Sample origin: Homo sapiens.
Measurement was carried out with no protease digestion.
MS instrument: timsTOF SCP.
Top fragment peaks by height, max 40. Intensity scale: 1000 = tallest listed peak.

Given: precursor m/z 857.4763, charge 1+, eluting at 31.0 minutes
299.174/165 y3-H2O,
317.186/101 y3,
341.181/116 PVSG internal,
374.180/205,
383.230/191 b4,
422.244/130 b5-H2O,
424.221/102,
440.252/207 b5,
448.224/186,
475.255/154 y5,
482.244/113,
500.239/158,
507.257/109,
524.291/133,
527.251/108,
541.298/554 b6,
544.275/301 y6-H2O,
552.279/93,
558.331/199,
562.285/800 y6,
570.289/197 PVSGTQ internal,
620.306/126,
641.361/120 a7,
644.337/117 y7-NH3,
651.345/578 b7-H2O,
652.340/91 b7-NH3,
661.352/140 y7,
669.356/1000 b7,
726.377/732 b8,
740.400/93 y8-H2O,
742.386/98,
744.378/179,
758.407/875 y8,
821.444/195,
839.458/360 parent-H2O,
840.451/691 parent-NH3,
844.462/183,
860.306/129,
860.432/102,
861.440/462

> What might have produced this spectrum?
{"VPVSGTQGL": 0.99}

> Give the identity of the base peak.
For m/z 669.356, the assignment is b7: the first 7 residues (VPVSGTQ), charge 1+.